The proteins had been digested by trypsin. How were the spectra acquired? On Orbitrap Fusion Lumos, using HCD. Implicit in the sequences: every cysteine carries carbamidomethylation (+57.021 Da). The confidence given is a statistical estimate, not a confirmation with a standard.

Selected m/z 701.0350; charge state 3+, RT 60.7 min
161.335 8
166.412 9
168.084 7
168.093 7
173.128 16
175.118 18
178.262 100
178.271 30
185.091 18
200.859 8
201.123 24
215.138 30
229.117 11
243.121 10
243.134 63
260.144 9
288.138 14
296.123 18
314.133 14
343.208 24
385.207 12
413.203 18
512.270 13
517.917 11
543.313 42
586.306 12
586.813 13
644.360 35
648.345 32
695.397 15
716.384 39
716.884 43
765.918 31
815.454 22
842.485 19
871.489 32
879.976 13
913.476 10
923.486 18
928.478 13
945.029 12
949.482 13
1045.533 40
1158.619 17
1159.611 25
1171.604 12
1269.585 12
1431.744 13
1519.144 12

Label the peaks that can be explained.
mz,ion
716.884,y13^2+ 13C
1045.533,b10
716.384,y13^2+
648.345,y18^3+
765.918,y14^2+
343.208,y3
815.454,y15^2+
842.485,y8
413.203,PSEV internal
175.118,y1
296.123,PSE-H2O internal
923.486,y17^2+
314.133,PSE internal
928.478,b18^2+
512.270,PSEVV internal
1431.744,y13
586.813,y11^2+ 13C
879.976,y16^2+
586.306,y11^2+
1171.604,y11

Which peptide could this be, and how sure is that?
ASPSEVVFLDDVGSNLKPAR - near certain, 99%